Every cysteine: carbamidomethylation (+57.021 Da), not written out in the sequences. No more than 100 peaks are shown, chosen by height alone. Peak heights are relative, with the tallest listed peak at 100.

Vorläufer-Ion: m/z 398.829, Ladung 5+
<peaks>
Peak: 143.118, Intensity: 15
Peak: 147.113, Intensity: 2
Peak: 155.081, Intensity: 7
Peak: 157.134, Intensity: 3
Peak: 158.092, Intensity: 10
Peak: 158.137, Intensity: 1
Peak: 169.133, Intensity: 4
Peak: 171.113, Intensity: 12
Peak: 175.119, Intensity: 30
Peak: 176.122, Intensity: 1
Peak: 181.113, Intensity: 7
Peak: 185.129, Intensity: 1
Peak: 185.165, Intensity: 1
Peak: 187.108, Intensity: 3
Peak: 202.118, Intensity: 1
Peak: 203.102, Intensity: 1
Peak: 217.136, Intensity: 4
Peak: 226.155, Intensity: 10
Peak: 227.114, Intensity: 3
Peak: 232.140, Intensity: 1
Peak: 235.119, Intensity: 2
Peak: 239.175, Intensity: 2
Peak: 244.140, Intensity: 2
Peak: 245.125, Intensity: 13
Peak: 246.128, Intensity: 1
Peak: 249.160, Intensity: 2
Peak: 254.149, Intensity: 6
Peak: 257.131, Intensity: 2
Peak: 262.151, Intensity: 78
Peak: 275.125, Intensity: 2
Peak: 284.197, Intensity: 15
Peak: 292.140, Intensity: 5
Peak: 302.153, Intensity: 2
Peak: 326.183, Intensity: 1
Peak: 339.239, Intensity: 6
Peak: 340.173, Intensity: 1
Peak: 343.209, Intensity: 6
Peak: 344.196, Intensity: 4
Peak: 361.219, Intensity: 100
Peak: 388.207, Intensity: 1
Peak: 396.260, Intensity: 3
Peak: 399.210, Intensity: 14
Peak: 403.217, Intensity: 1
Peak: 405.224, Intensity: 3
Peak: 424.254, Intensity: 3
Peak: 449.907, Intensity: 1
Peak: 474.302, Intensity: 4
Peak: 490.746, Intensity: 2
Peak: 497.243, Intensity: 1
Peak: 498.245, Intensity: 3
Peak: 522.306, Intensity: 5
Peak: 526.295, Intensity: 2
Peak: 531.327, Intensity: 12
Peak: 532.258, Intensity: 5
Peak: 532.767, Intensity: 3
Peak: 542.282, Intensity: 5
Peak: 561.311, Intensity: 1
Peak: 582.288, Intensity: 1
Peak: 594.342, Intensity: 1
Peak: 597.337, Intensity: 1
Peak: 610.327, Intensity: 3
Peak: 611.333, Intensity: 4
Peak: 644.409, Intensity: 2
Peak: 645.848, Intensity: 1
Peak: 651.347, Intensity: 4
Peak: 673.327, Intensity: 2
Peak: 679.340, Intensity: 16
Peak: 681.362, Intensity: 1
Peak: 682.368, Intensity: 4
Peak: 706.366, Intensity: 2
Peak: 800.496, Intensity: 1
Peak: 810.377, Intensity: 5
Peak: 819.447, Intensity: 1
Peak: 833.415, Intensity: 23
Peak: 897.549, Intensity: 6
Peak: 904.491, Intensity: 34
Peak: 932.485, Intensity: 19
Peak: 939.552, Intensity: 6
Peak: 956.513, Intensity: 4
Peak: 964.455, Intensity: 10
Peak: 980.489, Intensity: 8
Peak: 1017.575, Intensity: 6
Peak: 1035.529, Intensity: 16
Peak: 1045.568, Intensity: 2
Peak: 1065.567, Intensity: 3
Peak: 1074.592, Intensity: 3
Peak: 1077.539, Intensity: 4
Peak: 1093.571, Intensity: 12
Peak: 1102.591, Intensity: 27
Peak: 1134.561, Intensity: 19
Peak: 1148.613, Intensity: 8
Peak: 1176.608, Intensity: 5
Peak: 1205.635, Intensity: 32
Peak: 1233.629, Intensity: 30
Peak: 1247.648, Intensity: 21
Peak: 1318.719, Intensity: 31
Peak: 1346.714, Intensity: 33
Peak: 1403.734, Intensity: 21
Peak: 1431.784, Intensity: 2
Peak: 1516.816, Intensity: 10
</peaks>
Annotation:
175.12: y1 +R
262.15: y2 +S
361.22: y3 +V
181.11: y3++
474.30: y4 +I
531.33: y5 +G
644.41: y6 +I
800.50: y8 +GV
897.55: y9 +P
171.11: b2 +IG
284.20: b3 +I
706.37: b7
819.45: b8 +I
956.51: b9 +H
1093.57: b10 +H
1247.65: b12 +PG
1346.71: b13 +V
1516.82: b15 +IG
158.09: y1-NH3
244.14: y2-H2O
245.13: y2-NH3
343.21: y3-H2O
344.20: y3-NH3
1017.58: y10-NH3
143.12: a2
1318.72: a13
155.08: int PG
187.11: int VS
235.12: int HP
254.15: int PGV
275.13: int HH
292.14: int PGH
302.15: int GIM
388.21: int HIH
405.22: int PGHI
424.25: int PGVIG
542.28: int PGHIH
679.34: int PGHIHH
176.12: y1 M+1
246.13: y2-NH3 M+1
Peptide: IGIMPGHIHHPGVIGIVSR [very strong]
Mods: none
Calculated monoisotopic mass: 1989.1095 Da
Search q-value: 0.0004
Organism: Nematostella vectensis
Residues the ladder does not order: I1-G2, M4-H7

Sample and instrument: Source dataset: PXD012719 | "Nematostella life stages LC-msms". Taxon: Nematostella vectensis. Proteolytic enzyme: trypsin. Spectra from Q Exactive. Fragments with a clear isotope pattern were recalculated as singly charged ions.